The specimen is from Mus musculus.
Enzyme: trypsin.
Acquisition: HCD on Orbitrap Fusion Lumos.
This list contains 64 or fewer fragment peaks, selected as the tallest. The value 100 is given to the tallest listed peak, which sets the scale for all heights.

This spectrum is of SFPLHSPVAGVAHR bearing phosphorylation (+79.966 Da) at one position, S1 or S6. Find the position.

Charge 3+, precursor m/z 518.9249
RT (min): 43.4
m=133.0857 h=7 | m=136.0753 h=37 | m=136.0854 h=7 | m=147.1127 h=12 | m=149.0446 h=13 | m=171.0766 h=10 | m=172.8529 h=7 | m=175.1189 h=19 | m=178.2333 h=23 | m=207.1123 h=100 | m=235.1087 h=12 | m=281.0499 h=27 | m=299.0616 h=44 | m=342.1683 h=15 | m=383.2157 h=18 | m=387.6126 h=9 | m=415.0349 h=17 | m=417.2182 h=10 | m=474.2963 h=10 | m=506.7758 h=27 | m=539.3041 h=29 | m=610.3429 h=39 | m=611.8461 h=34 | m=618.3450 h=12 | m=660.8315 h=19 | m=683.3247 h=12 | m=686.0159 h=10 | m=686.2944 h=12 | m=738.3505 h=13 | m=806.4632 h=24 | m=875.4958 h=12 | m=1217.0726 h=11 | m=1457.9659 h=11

The ions b2 at 235.1087 and y12 2+ at 660.8315 fit S6 and not S1. site: S6 | peptide: SFPLHS(+79.97)PVAGVAHR.

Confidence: 0.99
Identified fragments:
175.12 y1
383.22 y3
539.30 y5
610.34 y6
806.46 y8
660.83 y12 2+
235.11 b2
506.78 y10-H3PO4 2+
611.85 y12-H3PO4 2+
207.11 a2